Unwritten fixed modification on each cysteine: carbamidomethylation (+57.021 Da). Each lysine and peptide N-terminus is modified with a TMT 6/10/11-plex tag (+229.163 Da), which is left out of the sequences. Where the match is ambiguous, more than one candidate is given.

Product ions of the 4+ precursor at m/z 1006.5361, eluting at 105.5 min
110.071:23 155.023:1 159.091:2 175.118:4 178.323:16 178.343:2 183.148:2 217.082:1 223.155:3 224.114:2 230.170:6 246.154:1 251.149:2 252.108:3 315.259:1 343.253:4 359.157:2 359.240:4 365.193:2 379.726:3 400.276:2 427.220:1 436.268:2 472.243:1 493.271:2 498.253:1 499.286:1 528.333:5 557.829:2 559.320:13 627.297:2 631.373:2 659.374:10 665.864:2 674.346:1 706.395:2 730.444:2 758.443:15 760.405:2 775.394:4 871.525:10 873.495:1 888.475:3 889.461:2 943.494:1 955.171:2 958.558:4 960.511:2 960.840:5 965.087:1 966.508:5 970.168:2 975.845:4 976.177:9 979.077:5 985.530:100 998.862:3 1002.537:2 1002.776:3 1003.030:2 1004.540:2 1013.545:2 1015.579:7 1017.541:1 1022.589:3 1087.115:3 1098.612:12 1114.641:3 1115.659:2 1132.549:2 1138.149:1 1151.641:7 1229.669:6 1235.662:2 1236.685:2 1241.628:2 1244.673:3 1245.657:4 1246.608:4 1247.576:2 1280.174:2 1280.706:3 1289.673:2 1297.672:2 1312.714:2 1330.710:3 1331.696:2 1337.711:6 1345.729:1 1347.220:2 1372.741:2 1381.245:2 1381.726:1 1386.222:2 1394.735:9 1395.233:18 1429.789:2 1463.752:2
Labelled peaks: y9+ (985.530), Imm-H (110.071), b22++ isotope (1395.233), b5+ (758.443), y5+ (559.320), y10+ (1098.612), b4+ (659.374), b6+ (871.525), b23+++ isotope (976.177), b22++ (1394.735), b18++ (1151.641), b8+ (1015.579), tag ion (230.170), b21++ (1337.711), b10+ (1229.669), b3+ (528.333), b15++ (979.077), b7+ (958.558), y1+ (175.118), y7+ (775.394), y3+ (359.240), b23+++ (975.845), b1+ (343.253), y8+ (888.475), int HL-CO (223.155), b17++ (1087.115), int NH (252.108), b19++ (1244.673), b16++ (1022.589), b9+ (1114.641), b11+ (1330.710), b22-NH3++ (1386.222), int HL (251.149), b24+++ (1013.545), b12+ (1429.789), a5+ (730.444), int NH-CO (224.114), int NHL (365.193), y9++ (493.271), int PLTDAE (627.297), b2+ (400.276), y11+ (1235.662), y12-H2O+ (1331.696), Imm-W (159.091), y21++ (1297.672), b11-H2O+ (1312.714), int SGVD (359.157), y22++ (1347.220), y6+ (674.346), int DT (217.082), a1+ (315.259), int PLTDA (498.253), y2+ (246.154), int PLTD (427.220)
Peptide call: LGQMVLSGVDTVLGKSEEWADNHLPLTDAELAR - very high, 99%
Molecular formula: C171[13C]8H290N44[15N]2O56S
Theoretical neutral mass: 4022.1189 Da
Mass error: -0.9 ppm
Share of listed intensity explained: 77%
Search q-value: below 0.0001
Protein: Perilipin-3 (PLIN3, O60664)
Position in protein: 181-213

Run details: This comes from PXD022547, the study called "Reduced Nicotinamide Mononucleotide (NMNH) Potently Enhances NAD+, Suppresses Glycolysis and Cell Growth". The sample was prepared from Homo sapiens. Conditions of this sample: material: cultured cells. Digestion of the proteins employed trypsin. Acquired on Orbitrap Fusion Lumos with HCD.